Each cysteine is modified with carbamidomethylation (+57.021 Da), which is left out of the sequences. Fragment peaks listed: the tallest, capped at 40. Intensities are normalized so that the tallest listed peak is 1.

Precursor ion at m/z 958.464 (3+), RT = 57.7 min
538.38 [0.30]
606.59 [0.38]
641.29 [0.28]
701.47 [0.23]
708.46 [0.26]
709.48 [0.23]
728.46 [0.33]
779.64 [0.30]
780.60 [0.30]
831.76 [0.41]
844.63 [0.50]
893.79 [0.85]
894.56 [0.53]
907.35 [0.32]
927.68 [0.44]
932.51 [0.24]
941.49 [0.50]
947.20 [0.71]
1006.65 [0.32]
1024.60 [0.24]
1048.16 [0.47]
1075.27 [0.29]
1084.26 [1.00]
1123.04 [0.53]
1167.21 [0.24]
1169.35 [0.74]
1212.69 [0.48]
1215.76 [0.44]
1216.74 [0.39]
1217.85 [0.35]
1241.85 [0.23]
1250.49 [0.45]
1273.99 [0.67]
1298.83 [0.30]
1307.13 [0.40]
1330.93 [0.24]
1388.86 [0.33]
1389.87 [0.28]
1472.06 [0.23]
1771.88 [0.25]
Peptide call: GTTAIVSNFGLHDFDSPYGDAGLYLSR, probability 90%
Mods: none | Chemical formula: C129H189N33O42 | Bond coverage: 7 of 26 | Protein match: Leucine-binding protein domain-containing protein (ACA1_279470, L8H749) | Organism: Acanthamoeba castellanii
Interpreted peaks: 538.38: y4+; 708.46: y6+; 606.59: y11++; 907.35: y16++; 1215.76: y22++; 831.76: b16++; 1048.16: b20++; 1250.49: b24++; 779.64: b15-H2O++ or y7+; 1298.83: y12+ or y24-H2O++

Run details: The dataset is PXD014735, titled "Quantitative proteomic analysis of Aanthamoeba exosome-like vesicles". The origin of the sample is Acanthamoeba castellanii. Recorded for this sample: strain: ATCC 30010; material: extracellular vesicles from culture supernatant; medium: PYG medium (proteose peptone yeast extract glucose); extract: exosome-like vesicle protein, trypsin digest, desalted. The protein sample was treated with trypsin for digestion. Note that the data were acquired on LTQ Orbitrap with CID fragmentation. Fragment m/z values are accurate only to about 0.5.